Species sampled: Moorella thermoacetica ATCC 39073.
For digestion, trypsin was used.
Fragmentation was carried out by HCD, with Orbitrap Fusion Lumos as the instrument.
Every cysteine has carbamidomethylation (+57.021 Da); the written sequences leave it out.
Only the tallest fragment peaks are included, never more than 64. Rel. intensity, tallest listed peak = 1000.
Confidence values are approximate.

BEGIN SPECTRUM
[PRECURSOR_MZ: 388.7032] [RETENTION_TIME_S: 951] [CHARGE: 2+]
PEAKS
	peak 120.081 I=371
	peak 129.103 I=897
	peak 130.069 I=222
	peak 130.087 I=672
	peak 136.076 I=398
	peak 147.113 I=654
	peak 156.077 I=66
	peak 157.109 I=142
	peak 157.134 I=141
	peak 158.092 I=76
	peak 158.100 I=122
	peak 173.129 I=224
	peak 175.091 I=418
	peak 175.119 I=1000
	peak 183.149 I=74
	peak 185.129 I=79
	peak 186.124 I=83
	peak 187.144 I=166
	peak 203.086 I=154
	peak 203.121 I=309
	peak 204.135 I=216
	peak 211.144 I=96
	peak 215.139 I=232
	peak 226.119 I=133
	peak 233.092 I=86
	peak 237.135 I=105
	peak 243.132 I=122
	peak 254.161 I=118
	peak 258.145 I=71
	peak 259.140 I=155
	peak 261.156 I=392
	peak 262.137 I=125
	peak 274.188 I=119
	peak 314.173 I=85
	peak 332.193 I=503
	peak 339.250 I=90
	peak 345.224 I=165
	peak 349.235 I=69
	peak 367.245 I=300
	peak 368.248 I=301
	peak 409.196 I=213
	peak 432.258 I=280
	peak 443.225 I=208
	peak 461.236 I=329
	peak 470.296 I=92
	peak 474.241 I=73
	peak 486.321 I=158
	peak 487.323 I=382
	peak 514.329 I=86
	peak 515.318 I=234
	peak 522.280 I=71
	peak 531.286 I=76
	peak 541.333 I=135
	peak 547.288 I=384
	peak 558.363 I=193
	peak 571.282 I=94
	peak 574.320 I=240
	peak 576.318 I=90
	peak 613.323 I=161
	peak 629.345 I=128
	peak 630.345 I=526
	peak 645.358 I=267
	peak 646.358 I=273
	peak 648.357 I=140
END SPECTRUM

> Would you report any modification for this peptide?
None to report.

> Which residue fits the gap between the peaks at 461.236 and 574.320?
The residue matching the gap of 113.084 is leucine or isoleucine (L/I), residue mass 113.084.

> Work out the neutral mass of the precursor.
The m/z less the proton mass (1.00728), all multiplied by 2, is 775.392 Da.

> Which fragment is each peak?
y(1)-18 129.103 | y(1)-17 130.087 | y(1) 147.113 | y(4) 332.193 | a(2) 175.091 | y(3) 261.156 | y(5) 461.236 | y(7) 645.358 | y(6) 574.320 | y(2) 204.135 | y(5)-18 443.225 | b(2) 203.086 | AIE internal 314.173 | y(2)-18 186.124

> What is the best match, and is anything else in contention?
MAIEAGGK
Confidence: 99%

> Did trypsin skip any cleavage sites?
None present.